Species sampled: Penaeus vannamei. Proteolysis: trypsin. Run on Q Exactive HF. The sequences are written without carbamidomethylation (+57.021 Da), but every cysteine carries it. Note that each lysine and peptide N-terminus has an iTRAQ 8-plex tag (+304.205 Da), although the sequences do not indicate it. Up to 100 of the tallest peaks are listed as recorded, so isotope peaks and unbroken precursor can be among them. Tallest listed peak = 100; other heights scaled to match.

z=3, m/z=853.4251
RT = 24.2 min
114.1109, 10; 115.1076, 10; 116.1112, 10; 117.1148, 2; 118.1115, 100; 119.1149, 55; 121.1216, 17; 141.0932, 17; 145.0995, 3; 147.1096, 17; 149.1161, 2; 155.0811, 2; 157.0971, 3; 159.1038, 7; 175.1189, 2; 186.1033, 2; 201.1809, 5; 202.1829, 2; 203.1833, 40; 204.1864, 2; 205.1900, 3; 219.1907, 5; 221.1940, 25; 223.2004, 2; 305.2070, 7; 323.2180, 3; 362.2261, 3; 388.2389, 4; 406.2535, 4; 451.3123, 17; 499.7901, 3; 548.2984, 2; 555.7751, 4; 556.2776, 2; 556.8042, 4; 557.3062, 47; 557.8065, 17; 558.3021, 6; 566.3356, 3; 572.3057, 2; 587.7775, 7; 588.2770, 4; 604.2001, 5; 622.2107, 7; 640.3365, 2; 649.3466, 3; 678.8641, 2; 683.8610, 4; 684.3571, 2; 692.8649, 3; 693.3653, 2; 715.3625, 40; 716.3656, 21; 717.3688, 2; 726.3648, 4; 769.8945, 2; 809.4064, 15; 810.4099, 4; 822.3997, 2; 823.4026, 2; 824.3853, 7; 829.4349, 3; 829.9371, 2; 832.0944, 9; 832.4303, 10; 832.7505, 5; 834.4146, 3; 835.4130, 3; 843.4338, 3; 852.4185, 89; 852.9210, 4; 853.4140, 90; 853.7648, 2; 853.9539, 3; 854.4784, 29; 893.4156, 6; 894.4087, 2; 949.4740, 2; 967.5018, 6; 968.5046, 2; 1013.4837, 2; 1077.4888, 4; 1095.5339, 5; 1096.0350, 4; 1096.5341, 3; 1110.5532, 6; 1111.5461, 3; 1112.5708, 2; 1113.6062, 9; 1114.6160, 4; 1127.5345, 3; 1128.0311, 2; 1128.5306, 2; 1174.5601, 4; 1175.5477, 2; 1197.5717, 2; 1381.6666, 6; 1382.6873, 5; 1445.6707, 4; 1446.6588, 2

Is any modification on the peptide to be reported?
Yes, specifically oxidation on M11.

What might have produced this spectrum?
TCKDPSSPGFM(ox)CDK
Confidence: 0.99
Other candidates: nothing close

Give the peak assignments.
  118.1115 tag reporter
  119.1149 tag reporter
  557.3062 b4++
  557.8065 b4++ iso1
  451.3123 y1
  121.1216 tag reporter
  809.4064 y4-CH4SO
  116.1112 tag reporter
  832.4303 prec-CH4SO+++ iso1
  114.1109 tag reporter
  115.1076 tag reporter
  1113.6062 b4
  832.0944 prec-CH4SO+++
  305.2070 whole tag
  587.7775 y7++
  810.4099 y4-CH4SO iso1
  726.3648 y3
  555.7751 y7-CH4SO++
  1174.5601 y7
  1077.4888 y6
  1114.6160 b4 iso1
  683.8610 b7-H2O++
  1445.6707 y10
  588.2770 y7++ iso1
  406.2535 b1
  834.4146 b10-H2O++
  692.8649 b7++
  499.7901 b3++
  843.4338 b10++
  566.3356 y2
  649.3466 b6++
  684.3571 b7-H2O++ iso1
  1197.5717 y8-CH4SO
  769.8945 b9++
  556.2776 y7-CH4SO++ iso1
  548.2984 b4-H2O++
  693.3653 b7++ iso1
  117.1148 tag reporter
  640.3365 b6-H2O++

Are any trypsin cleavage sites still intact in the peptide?
Missed sites: 1, after K3.